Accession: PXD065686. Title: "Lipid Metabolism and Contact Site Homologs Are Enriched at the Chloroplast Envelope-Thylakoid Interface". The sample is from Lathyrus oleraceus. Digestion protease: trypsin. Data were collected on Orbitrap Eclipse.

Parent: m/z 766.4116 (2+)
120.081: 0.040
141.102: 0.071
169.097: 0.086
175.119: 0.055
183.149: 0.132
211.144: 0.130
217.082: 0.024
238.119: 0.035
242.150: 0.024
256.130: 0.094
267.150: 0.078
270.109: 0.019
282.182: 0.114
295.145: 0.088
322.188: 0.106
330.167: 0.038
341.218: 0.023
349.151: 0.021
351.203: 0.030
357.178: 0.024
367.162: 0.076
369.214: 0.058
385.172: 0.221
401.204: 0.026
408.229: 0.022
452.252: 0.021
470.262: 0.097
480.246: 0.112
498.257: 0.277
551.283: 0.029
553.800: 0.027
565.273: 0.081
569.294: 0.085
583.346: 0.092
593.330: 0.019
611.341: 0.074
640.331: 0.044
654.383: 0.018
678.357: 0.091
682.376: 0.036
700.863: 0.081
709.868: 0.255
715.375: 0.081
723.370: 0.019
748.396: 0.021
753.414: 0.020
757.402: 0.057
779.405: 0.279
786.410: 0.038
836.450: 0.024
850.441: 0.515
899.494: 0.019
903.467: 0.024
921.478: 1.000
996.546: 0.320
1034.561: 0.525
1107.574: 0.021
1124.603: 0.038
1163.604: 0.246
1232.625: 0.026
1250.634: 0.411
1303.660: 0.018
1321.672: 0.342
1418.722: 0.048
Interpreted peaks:
imm(F) 120.081
internal PA-28 141.102
internal PA 169.097
y1 175.119
a2 183.149
b2 211.144
internal SE 217.082
internal PAS-18 238.119
internal PAS 256.130
b3 282.182
y2 322.188
internal SEI 330.167
a4 341.218
b4-18 351.203
internal INE 357.178
b4 369.214
internal PASE 385.172
internal ASEI 401.204
a5 470.262
b5-18 480.246
b5 498.257
y4 565.273
internal PASEIA 569.294
a6 583.346
b6-18 593.330
b6 611.341
a7 654.383
y5 678.357
b7 682.376
y13-18^2 700.863
y13^2 709.868
b8 753.414
p-18^2 757.402
y6 779.405
b9-18 836.450
y7 850.441
y8-18 903.467
y8 921.478
y9 1034.561
y10 1163.604
y11-18 1232.625
y11 1250.634
y12-18 1303.660
y12 1321.672
y13 1418.722
Leading candidate: LPASEIAATINEFR [0.99]
Modifications: none
Calculated monoisotopic mass: 1530.8042 Da
Mass error: +2.9 ppm
Explained intensity: 86%
Bonds covered: 12 of 13
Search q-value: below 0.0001
Precursor neutral mass: 1530.809 Da
Probably co-isolated: FFIQPLAPTEAAAR, charge 2, m/z 766.42; its peaks: b2 295.145, b3 408.229, y7 715.375, y8 786.410, y9 899.494, y10 996.546, y11 1124.603